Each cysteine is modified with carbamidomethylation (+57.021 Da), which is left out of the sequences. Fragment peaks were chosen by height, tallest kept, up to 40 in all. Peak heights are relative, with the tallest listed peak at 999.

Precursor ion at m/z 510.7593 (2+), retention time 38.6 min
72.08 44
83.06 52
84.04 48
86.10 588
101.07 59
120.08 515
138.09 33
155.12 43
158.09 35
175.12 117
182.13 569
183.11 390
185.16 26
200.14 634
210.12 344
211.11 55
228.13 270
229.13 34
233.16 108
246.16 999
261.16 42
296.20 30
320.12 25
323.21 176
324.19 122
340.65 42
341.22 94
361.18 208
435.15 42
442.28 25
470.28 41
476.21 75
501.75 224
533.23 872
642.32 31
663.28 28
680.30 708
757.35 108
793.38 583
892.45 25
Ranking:
1) QVLFGDDAR, probability 99%
PTMs: none | Formula: C44H69N13O15 | Share of listed intensity explained: 86% | Bonds covered: 8 of 8 | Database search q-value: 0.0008 | Source protein: Chaperonin GroEL (groL, A0A2T5CXS4) | Protein positions: 5-13
Peak annotations:
72.08 44 (Imm-V)
83.06 52 (?)
84.04 48 (Imm-Q-NH3)
86.10 588 (Imm-L/I)
101.07 59 (a1)
120.08 515 (Imm-F)
138.09 33 (?)
155.12 43 (?)
158.09 35 (y1-NH3)
175.12 117 (y1)
182.13 569 (?)
183.11 390 (?)
185.16 26 (?)
200.14 634 (a2)
210.12 344 (b2-H2O)
211.11 55 (b2-NH3)
228.13 270 (b2)
229.13 34 (y2-NH3)
233.16 108 (LF-CO internal)
246.16 999 (y2)
261.16 42 (LF internal)
296.20 30 (?)
320.12 25 (FGD internal)
323.21 176 (b3-H2O)
324.19 122 (b3-NH3)
340.65 42 (y6²⁺)
341.22 94 (b3)
361.18 208 (y3)
435.15 42 (FGDD internal)
442.28 25 (?)
470.28 41 (b4-H2O)
476.21 75 (y4)
501.75 224 (precursor-H2O²⁺)
533.23 872 (y5)
642.32 31 (b6-H2O)
663.28 28 (y6-NH3)
680.30 708 (y6)
757.35 108 (b7-H2O)
793.38 583 (y7)
892.45 25 (y8)

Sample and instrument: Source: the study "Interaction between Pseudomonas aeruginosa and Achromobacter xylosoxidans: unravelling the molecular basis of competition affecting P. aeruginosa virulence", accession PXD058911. Species listed for the study: Pseudomonas aeruginosa and Achromobacter xylosoxidans. Digest: trypsin. The instrument used was Q Exactive HF.